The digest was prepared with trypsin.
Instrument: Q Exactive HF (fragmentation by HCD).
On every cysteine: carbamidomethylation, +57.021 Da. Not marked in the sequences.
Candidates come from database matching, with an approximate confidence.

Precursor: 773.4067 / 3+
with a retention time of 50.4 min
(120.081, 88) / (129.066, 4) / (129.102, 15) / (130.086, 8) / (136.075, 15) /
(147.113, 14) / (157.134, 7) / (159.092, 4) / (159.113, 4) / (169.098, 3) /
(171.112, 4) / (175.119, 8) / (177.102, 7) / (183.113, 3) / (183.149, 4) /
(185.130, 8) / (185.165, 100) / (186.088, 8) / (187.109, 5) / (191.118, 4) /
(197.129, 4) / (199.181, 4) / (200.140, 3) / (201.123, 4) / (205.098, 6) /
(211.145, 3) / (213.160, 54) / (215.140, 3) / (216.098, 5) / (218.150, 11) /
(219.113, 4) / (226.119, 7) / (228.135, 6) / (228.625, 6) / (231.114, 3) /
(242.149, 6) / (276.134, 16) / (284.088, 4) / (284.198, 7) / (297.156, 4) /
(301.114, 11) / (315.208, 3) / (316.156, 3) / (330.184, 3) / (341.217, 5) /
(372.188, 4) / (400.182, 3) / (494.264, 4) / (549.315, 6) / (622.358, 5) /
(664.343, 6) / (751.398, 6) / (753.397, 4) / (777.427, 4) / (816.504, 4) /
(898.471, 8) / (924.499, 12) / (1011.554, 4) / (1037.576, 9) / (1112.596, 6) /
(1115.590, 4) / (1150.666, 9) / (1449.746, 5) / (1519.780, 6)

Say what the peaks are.
y1 (147.11), y2 (218.15), y4 (494.26), y5 (622.36), y6 (751.40), y7 (898.47), y8 (1011.55), y9 (1112.60), b2 (213.16), b3 (284.20), b4 (341.22), y1-H2O (129.10), y1-NH3 (130.09), y2-H2O (200.14), y2-NH3 (201.12), a2 (185.17), internal AG (129.07), internal LA-CO (157.13), internal SV-CO (159.11), internal SV-H2O (169.10), internal VA (171.11), internal GF-CO (177.10), internal LA (185.13), internal SV (187.11), internal FA-CO (191.12), internal TL-H2O (197.13), internal GF (205.10), internal TL (215.14), internal AGS (216.10), internal FA (219.11), internal LAG (242.15), internal AGF (276.13), F immonium (120.08)

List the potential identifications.
- VLAGFAGSVADAFTLFEKFEAK (99%)

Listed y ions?
y1, y2, y4, y5, y6, y7, y8 and y9.